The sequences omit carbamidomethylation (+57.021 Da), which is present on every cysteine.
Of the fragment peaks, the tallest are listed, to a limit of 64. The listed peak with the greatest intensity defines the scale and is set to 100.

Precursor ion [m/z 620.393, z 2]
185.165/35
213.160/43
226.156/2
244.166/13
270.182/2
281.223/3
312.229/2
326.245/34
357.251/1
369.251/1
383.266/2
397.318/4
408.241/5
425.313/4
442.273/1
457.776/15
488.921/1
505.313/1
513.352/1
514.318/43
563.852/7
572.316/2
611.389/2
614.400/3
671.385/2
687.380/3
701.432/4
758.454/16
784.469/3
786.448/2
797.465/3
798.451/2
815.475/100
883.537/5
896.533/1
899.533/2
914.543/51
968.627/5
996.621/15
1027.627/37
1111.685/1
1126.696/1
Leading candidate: IVLVGGSTRIPK
Posterior probability: 50%
Other contenders: LVLVGGSTRIPK [50%]
Leucine and isoleucine cannot be told apart here.
Fragment annotation for the first candidate:
  815.475 y8
  914.543 y9
  514.318 y10²⁺
  213.160 b2
  1027.627 y10
  185.165 a2
  326.245 b3
  758.454 y7
  457.776 y9²⁺
  996.621 b10
  244.166 y2
  563.852 y11²⁺
  968.627 a10
  883.537 b9
  408.241 y8²⁺
  397.318 a4
  701.432 y6
  425.313 b4
  614.400 y5
  797.465 y8-H2O
  611.389 p-H2O²⁺
  798.451 y8-NH3
  270.182 LVG internal
  312.229 VLV internal
  226.156 y2-H2O
  1126.696 y11
  369.251 VLVG internal
  442.273 b9²⁺
  505.313 y10-H2O²⁺
  513.352 y4
  357.251 y3
  896.533 y9-H2O

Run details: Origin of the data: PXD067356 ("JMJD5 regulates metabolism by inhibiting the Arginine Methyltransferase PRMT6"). Organisms in this study: Homo sapiens and Mus musculus. The sample: genotype: JMJD5 catalytically dead mutant. Protease for the digest: trypsin. Spectra were recorded on Orbitrap Fusion Lumos using HCD fragmentation.